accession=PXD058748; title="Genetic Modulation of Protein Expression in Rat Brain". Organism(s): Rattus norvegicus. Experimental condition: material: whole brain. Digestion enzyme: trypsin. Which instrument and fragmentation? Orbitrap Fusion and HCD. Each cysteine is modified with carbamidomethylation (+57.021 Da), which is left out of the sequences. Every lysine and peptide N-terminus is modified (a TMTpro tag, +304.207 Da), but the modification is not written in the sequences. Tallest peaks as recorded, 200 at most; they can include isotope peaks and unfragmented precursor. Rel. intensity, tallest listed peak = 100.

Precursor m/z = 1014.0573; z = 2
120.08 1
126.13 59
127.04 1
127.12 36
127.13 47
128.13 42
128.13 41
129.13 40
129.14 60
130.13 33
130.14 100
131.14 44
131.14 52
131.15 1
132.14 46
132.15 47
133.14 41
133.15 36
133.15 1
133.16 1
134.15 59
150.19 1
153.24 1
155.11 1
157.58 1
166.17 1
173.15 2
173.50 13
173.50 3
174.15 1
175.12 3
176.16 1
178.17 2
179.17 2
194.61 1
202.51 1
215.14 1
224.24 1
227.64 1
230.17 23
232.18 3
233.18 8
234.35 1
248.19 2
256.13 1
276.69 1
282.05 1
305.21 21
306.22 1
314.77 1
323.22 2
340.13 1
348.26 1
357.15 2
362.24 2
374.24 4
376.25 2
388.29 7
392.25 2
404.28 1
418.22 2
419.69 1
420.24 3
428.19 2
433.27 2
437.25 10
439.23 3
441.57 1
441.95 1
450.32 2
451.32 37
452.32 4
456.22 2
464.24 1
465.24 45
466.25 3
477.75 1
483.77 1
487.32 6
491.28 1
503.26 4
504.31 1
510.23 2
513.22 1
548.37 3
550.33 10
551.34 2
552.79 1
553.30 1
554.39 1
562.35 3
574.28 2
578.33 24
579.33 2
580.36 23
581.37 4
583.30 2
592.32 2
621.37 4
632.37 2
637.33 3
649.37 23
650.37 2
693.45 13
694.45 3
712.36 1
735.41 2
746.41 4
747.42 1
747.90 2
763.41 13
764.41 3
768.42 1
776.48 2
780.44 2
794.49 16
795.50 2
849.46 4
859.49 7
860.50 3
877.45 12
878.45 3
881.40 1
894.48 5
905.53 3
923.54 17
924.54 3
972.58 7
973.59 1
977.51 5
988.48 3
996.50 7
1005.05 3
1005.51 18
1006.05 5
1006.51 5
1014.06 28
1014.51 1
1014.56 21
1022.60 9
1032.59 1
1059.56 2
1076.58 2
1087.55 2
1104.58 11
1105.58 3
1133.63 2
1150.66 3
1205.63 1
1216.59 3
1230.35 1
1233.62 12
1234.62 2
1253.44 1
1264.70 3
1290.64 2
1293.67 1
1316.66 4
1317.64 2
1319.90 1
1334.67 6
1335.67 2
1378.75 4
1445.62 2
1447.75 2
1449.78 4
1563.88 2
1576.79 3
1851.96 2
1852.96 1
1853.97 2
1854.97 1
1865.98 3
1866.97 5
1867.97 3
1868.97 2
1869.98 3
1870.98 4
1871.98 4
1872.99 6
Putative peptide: CIANNQVETLEK
Reliability: 99%
Modified residues: only the fixed ones; Precursor mass error: -0.7 ppm; Intensity explained: 84%; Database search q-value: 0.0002; Taxon: Rattus norvegicus; Observed mass: 2026.100 Da; Order taken from the database: none
Peak identities: 451.32 [y1 +K], 580.36 [y2 +E], 693.45 [y3 +L], 794.49 [y4 +T], 923.54 [y5 +E], 1022.60 [y6 +V], 1150.66 [y7 +Q], 1264.70 [y8 +N], 1378.75 [y9 +N], 1449.78 [y10 +A], 465.24 [b1 +C], 578.33 [b2 +I], 649.37 [b3 +A], 763.41 [b4 +N], 877.45 [b5 +N], 1005.51 [b6 +Q], 1104.58 [b7 +V], 1233.62 [b8 +E], 1334.67 [b9 +T], 1447.75 [b10 +L], 1576.79 [b11 +E], 562.35 [y2-18], 776.48 [y4-18], 905.53 [y5-18], 1133.63 [y7-17], 988.48 [b6-17], 1087.55 [b7-17], 1216.59 [b8-17], 1316.66 [b9-18], 437.25 [a1], 550.33 [a2], 621.37 [a3], 735.41 [a4], 849.46 [a5], 977.51 [a6], 1076.58 [a7], 1205.63 [a8], 1005.05 [parent-18(2+)], 1014.06 [parent(2+)], 215.14 [internal TL], 357.15 [internal NNQ], 428.19 [internal ANNQ], 456.22 [internal NNQV], 305.21 [intact tag], 126.13 [reporter], 127.12 [reporter], 127.13 [reporter], 128.13 [reporter], 128.13 [reporter], 129.13 [reporter], 129.14 [reporter], 130.13 [reporter], 130.14 [reporter], 131.14 [reporter], 131.14 [reporter], 131.15 [reporter], 132.14 [reporter], 132.15 [reporter], 133.14 [reporter], 133.15 [reporter], 133.15 [reporter], 133.16 [reporter], 134.15 [reporter], 306.22 [intact tag M+1], 452.32 [y1 M+1], 466.25 [b1 M+1], 551.34 [a2 M+1], 579.33 [b2 M+1], 581.37 [y2 M+1], 650.37 [b3 M+1], 694.45 [y3 M+1], 764.41 [b4 M+1], 795.50 [y4 M+1], 878.45 [b5 M+1], 924.54 [y5 M+1], 1006.51 [b6 M+1], 1014.56 [parent(2+) M+1], 1105.58 [b7 M+1], 1234.62 [b8 M+1], 1335.67 [b9 M+1]